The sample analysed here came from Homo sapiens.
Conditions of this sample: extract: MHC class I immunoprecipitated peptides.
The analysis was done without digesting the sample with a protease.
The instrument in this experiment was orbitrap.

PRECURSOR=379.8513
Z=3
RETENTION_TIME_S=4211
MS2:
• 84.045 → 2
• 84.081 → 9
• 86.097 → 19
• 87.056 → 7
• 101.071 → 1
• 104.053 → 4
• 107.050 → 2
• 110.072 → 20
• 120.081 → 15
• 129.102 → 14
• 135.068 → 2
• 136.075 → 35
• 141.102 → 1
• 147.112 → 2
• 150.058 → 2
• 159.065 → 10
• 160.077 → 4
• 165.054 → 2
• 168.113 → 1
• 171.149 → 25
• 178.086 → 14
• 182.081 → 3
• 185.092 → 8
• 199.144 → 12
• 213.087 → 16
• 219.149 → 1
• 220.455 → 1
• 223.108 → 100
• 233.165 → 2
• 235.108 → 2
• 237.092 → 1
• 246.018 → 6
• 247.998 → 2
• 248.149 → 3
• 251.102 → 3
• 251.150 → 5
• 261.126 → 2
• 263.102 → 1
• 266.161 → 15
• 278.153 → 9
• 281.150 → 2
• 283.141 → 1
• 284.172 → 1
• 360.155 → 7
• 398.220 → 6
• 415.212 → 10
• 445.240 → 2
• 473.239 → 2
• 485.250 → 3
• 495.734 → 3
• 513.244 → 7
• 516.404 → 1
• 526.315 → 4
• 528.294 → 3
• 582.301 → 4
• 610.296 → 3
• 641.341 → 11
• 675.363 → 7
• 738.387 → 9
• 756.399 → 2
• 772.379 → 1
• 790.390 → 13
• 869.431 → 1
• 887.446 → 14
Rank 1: SYPDFLHKM
Reliability: 0.99
Modified residues: none
Monoisotopic mass: 1136.5325 Da
Precursor error: -0.3 ppm
Bonds covered: 7 of 8
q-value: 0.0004
Protein: Zinc finger protein 644 (ZNF644, Q9H582)
Species: Homo sapiens
Observed mass: 1136.532 Da
Residues whose order the peaks leave open: S1-Y2
Peaks accounted for: imm(K-NH3) at 84.081 | imm(L/I) at 86.097 | imm(M) at 104.053 | imm(H) at 110.072 | imm(F) at 120.081 | imm(Y) at 136.075 | y(1) at 150.058 | int. PD-CO at 185.092 | int. PD at 213.087 | a(2) at 223.108 | int. DF-CO at 235.108 | b(2) at 251.102 | int. LH at 251.150 | y(2)-NH3 at 261.126 | int. DF at 263.102 | int. HK at 266.161 | y(2) at 278.153 | int. PDF at 360.155 | int. FLH at 398.220 | y(3) at 415.212 | int. PDFL at 473.239 | int. DFLH at 513.244 | int. FLHK at 526.315 | y(4) at 528.294 | int. PDFLH at 610.296 | y(5) at 675.363 | int. PDFLHK at 738.387 | y(6)-H2O at 772.379 | y(6) at 790.390 | y(7)-H2O at 869.431 | y(7) at 887.446